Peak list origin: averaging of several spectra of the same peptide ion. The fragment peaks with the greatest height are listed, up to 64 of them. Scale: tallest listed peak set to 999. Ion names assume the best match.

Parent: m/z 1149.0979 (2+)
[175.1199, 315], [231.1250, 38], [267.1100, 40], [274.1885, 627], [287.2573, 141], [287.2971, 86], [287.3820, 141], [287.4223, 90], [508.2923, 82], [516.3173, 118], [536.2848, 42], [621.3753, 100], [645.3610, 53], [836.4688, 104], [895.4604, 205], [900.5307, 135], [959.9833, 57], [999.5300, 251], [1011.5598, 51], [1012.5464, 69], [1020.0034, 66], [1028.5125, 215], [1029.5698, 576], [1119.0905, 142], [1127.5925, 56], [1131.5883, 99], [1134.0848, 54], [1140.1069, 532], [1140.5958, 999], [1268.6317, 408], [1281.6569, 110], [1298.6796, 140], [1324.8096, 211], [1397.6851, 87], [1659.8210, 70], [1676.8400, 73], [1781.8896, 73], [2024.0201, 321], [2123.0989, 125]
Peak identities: 1140.5958 is parent-NH3^2+ | 274.1885 is y2 | 1029.5698 is y8 | 1140.1069 is parent-H2O^2+ | 1268.6317 is b12 | 2024.0201 is b18 | 175.1199 is y1 | 999.5300 is b9 | 1028.5125 is y18^2+ | 895.4604 is y16^2+ | 1298.6796 is y11 | 900.5307 is y7 | 2123.0989 is b19 | 516.3173 is y4 | 1281.6569 is y11-NH3 | 836.4688 is b8 | 621.3753 is b5 | 1397.6851 is b13 | 508.2923 is b4 | 1781.8896 is b16 | 1676.8400 is y15 | 1659.8210 is y15-NH3 | 1020.0034 is y18-NH3^2+ | 959.9833 is y17^2+ | 645.3610 is y5 | 1011.5598 is y8-H2O | 267.1100 is int HE
Proposed peptides:
  IKHEIGSAYPGDEVREIEVR [very high]
Calculated mass: 2296.1812 Da; Protein match: Cell shape-determining protein MreB (mreB, P0A9X4)

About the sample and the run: The material is from Escherichia coli. Frag. method: HCD.